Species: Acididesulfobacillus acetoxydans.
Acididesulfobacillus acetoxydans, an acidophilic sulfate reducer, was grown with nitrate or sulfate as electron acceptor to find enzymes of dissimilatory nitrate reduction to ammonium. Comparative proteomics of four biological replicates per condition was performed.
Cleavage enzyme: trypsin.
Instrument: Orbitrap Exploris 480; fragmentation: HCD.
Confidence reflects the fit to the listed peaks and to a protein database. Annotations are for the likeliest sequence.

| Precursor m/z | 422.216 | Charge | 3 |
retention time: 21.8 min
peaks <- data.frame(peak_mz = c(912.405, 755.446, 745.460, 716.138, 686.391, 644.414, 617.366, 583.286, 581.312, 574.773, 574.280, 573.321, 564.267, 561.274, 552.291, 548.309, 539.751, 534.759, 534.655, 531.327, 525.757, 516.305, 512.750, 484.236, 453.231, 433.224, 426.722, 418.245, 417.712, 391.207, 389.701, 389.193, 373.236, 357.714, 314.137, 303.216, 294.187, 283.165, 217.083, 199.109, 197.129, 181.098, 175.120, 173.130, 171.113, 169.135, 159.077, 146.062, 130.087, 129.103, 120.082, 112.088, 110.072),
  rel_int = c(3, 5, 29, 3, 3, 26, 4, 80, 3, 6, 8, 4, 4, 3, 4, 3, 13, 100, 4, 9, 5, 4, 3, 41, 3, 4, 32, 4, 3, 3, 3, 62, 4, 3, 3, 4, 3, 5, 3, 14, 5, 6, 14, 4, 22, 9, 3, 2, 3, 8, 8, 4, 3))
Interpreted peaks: {"175.12": "y1", "283.17": "y4²⁺", "391.21": "y6²⁺", "426.72": "y7²⁺", "534.76": "y9²⁺", "583.29": "y10²⁺", "389.19": "y10³⁺", "197.13": "b2", "484.24": "b5", "417.71": "y7-H2O²⁺", "525.76": "y9-H2O²⁺", "574.28": "y10-H2O²⁺", "574.77": "y10-NH3²⁺", "169.14": "a2", "159.08": "int AS", "171.11": "int PT-CO", "181.10": "int PT-H2O", "199.11": "int PT", "217.08": "int TD", "314.14": "int PTD", "112.09": "R-NH3 immonium", "120.08": "F immonium"}
Suggested sequence: VPTDASEFSRR
How sure: 99%
Mods: none
Explained intensity: 72%
Bonds covered: 6 of 10
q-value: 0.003
Protein's organism: Acididesulfobacillus acetoxydans
Termini: one end was not made by the enzyme